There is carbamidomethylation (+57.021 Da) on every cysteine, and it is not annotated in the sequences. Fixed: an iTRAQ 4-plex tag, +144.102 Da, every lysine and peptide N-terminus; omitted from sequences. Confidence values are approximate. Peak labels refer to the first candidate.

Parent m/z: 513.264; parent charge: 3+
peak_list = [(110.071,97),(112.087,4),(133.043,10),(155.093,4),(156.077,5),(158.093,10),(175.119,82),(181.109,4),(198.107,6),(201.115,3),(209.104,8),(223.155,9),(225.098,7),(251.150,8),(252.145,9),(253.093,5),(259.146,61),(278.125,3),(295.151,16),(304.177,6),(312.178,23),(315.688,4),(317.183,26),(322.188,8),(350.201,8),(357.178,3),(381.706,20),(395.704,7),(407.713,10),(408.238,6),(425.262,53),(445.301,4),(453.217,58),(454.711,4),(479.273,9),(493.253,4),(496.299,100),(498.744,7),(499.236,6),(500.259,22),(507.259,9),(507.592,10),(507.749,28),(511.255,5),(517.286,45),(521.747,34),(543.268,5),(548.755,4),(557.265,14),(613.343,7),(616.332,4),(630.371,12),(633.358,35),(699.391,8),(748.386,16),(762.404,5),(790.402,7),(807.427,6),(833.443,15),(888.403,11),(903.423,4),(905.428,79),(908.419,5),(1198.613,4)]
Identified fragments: 175.119 y1 +R | 312.178 y2 +H | 425.262 y3 +L | 496.299 y4 +A | 633.358 y5 +H | 317.183 y5 2+ | 748.386 y6 +D | 908.419 y7 +C | 454.711 y7 2+ | 511.255 y8 2+ +L | 517.286 b3 +RTD | 259.146 b3 2+ | 630.371 b4 +L | 315.688 b4 2+ | 790.402 b5 +C | 395.704 b5 2+ | 905.428 b6 +D | 453.217 b6 2+ | 521.747 b7 2+ +H | 557.265 b8 2+ +A | 158.093 y1-NH3 | 295.151 y2-NH3 | 408.238 y3-NH3 | 479.273 y4-NH3 | 616.332 y5-NH3 | 500.259 b3-NH3 | 613.343 b4-NH3 | 888.403 b6-NH3 | 548.755 b8-NH3 2+ | 762.404 a5 | 507.259 precursor-H2O 3+ | 507.592 precursor-NH3 3+ | 181.109 int. HA-CO | 209.104 int. HA | 223.155 int. LH-CO | 225.098 int. DH-CO | 251.150 int. LH | 253.093 int. DH | 322.188 int. HAL | 110.071 immonium H | 112.087 immonium R-NH3 | 133.043 immonium C(cam)
ID: RTDLCDHALHR
Confidence in the match: 0.99
Modified residues: only the fixed ones | Molecular formula: C60[13C]3H104N23[15N]O19S | Theoretical neutral mass: 1536.7701 Da | Intensity explained: 85% | Backbone bonds with an ion: 8 of 10 | Species: Mus musculus | Order not fixed by the main ion series: R1-D3

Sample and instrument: Taxonomy: Mus musculus. Recorded for this sample: material: sperm; itraq mix: Cmtm4 knockout and wild type. Digestion of the proteins employed trypsin. Mass spectrometer: Q Exactive.